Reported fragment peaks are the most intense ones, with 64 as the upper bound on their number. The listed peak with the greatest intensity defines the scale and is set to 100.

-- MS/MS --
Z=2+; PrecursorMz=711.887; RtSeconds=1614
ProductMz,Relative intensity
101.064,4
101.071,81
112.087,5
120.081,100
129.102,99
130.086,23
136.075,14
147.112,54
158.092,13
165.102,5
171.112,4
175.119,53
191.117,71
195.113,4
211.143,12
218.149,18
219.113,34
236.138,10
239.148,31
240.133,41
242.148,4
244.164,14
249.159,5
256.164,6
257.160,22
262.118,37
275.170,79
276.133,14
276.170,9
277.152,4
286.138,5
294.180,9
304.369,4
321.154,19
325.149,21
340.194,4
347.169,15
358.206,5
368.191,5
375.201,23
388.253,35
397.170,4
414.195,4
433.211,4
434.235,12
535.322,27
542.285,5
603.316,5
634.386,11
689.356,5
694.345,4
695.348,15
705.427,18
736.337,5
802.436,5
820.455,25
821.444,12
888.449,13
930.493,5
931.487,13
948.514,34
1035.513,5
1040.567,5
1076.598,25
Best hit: AFQKQDAVFIGAK
Reliability: confident
Modifications: none
Molecular formula: C66H103N17O18
Calculated monoisotopic mass: 1421.7667 Da
Matched intensity: 66%
Bonds covered: 11 of 12
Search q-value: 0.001
Neutral mass: 1421.759 Da
Stretches of unproven order: A1-F2
What each peak is:
m/z 147.112: y1
m/z 218.149: y2
m/z 275.170: y3
m/z 388.253: y4
m/z 535.322: y5
m/z 634.386: y6
m/z 705.427: y7
m/z 820.455: y8
m/z 948.514: y9
m/z 1076.598: y10
m/z 219.113: b2
m/z 347.169: b3
m/z 603.316: b5
m/z 888.449: b8
m/z 1035.513: b9
m/z 129.102: y1-H2O
m/z 130.086: y1-NH3
m/z 257.160: y3-H2O
m/z 802.436: y8-H2O
m/z 930.493: y9-H2O
m/z 931.487: y9-NH3
m/z 191.117: a2
m/z 171.112: internal AV
m/z 242.148: internal IGA
m/z 276.133: internal FQ
m/z 286.138: internal DAV
m/z 414.195: internal QDAV
m/z 101.071: immonium Q
m/z 120.081: immonium F

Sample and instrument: The sample under study is from Prorocentrum donghaiense. Recorded for this sample: material: cells (field phytoplankton); setting: coastal sea, dinoflagellate bloom area; extract: tryptic peptides, high-pH reversed-phase fraction. Proteins were cut into peptides with trypsin. Peptides were fragmented with HCD and the spectra were recorded on Q Exactive HF.